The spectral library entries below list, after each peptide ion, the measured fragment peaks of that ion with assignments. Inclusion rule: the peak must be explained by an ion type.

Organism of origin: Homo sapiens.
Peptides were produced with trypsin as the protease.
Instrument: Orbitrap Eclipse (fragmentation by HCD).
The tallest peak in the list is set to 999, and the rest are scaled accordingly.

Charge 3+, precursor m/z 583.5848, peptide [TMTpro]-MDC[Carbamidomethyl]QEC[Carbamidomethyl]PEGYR
136.076   127 [Imm-Y]
158.092   76 [y1-NH3]
175.119   290 [y1]
199.107   71 [PE-CO internal]
227.103   123 [PE internal]
284.124   111 [PEG internal]
305.215   180 [cleaved tag]
311.152   61 [y5++]
321.155   95 [y2-NH3]
395.204   446 [y3]
408.260   58 [a1]
436.255   489 [b1]
506.236   76 [y4-H2O]
524.246   234 [y4]
551.282   990 [b2]
604.272   108 [y5-NH3]
621.299   999 [y5]
683.316   133 [a3]
711.313   248 [b3]
781.330   442 [y6]
811.372   66 [a4]
839.371   160 [b4]
910.371   301 [y7]
951.385   68 [b5-NH3]
968.412   55 [b5]
Assignment confidence: almost certain, 99%

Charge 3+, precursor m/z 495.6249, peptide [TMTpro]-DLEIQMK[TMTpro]
226.163   10 [y1++]
242.149   36 [IQ internal]
291.683   12 [y2++]
305.213   71 [cleaved tag]
420.240   321 [b1]
451.318   460 [y1]
505.329   34 [a2]
533.323   277 [b2]
582.358   358 [y2]
634.371   118 [a3]
644.356   10 [b3-H2O]
662.365   999 [b3]
692.403   15 [y3-H2O]
693.389   138 [y3-NH3]
710.416   73 [y3]
747.454   34 [a4]
757.438   10 [b4-H2O]
775.449   144 [b4]
903.506   39 [b5]
Assignment confidence: almost certain, 98%

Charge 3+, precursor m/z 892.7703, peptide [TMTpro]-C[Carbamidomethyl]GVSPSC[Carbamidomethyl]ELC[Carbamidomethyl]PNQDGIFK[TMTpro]
167.081   54 [SP-H2O internal]
184.107   45 [PN-CO internal]
185.091   41 [SP internal]
212.102   121 [PN internal]
243.108   38 [NQ internal]
290.079   52 [C[Carbamidomethyl]E internal]
305.213   157 [cleaved tag]
340.160   81 [PNQ internal]
437.248   39 [a1]
451.318   999 [y1]
455.187   95 [PNQD internal]
465.243   110 [b1]
474.164   99 [PSC[Carbamidomethyl]E internal]
512.208   36 [PNQDG internal]
522.265   84 [b2]
593.338   113 [a3]
598.386   556 [y2]
621.332   365 [b3]
680.368   46 [a4]
690.354   74 [b4-H2O]
708.364   699 [b4]
711.469   86 [y3]
768.491   220 [y4]
883.518   123 [y5]
994.551   41 [y6-NH3]
1011.573   33 [y6]
1052.476   75 [b7]
1181.520   235 [b8]
1222.669   168 [y8]
1266.606   41 [a9]
1294.604   140 [b9]
1454.634   95 [b10]
Assignment confidence: almost certain, 99%

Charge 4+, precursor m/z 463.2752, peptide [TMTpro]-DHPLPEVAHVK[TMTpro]
110.071   542 [Imm-H]
181.108   32 [AH-CO internal]
183.149   304 [PL-CO internal]
199.108   151 [PE-CO internal]
209.103   96 [AH internal]
209.139   79 [HV-CO internal]
211.144   61 [PL internal]
227.102   447 [PE internal]
235.119   29 [HP internal]
237.134   54 [HV internal]
270.148   24 [b2-H2O++]
279.154   278 [b2++]
305.214   96 [cleaved tag]
308.172   96 [VAH internal]
326.171   262 [PEV internal]
327.680   94 [b3++]
344.227   181 [y3++]
379.746   76 [y4++]
384.222   155 [b4++]
397.208   122 [PEVA internal]
420.241   838 [b1]
429.280   51 [y5++]
451.320   691 [y1]
493.801   35 [y6++]
497.269   126 [b6++]
529.305   299 [a2]
534.267   146 [PEVAH internal]
539.289   58 [b2-H2O]
542.327   189 [y7++]
546.804   32 [b7++]
550.388   450 [y2]
557.299   999 [b2]
582.322   25 [b8++]
633.335   73 [PEVAHV internal]
654.352   34 [b3]
687.446   174 [y3]
739.441   69 [a4]
758.483   91 [y4]
767.436   143 [b4]
Assignment confidence: almost certain, 99%

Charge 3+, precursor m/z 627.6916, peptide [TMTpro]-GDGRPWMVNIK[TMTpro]
305.213   138 [cleaved tag]
345.695   242 [b4++]
385.708   143 [b5-NH3++]
415.178   70 [PWM internal]
451.318   463 [y1]
477.261   479 [b2]
564.401   146 [y2]
602.314   72 [b8++]
659.336   323 [b9++]
673.356   333 [b4-NH3]
678.444   271 [y3]
702.906   999 [y9++]
715.877   113 [b10++]
777.512   159 [y4]
908.552   104 [y5]
956.486   133 [b6-NH3]
1087.527   93 [b7-NH3]
1191.680   226 [y7]
1317.660   109 [b9]
Assignment confidence: almost certain, 99%